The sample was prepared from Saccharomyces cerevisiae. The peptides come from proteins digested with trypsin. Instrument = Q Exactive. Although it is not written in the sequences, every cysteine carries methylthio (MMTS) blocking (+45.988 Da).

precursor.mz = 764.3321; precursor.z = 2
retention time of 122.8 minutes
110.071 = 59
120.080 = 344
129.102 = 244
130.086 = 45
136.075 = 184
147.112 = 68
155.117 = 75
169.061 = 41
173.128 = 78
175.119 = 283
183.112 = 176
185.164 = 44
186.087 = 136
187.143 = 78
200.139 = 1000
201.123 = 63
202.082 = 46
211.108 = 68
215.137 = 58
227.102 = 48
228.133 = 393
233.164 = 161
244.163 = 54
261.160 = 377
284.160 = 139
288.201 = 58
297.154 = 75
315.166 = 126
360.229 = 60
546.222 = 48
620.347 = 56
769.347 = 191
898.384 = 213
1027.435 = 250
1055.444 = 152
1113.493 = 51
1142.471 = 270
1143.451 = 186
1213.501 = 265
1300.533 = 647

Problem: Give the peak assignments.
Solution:
- y(1), 175.119
- y(2), 288.201
- y(5), 620.347
- y(6), 769.347
- y(7), 898.384
- y(8), 1027.435
- y(9), 1142.471
- y(10), 1213.501
- y(11), 1300.533
- b(2), 228.133
- b(3), 315.166
- b(2)-17, 211.108
- b(3)-18, 297.154
- a(2), 200.139
- int(LS-28), 173.128
- int(LS-18), 183.112
- int(NA), 186.087
- int(LS), 201.123
- imm F, 120.080

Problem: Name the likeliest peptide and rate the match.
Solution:
1. NLSADEECFNAIR: 99%

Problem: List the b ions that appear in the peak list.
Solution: b2 and b3.

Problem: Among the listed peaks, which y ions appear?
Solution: y1, y2, y5, y6, y7, y8, y9, y10 and y11.

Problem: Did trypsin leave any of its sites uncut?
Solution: Zero missed sites.

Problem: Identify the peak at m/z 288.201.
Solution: Identity of m/z 288.201: y(2) - the last 2 residues (IR), charge 1+.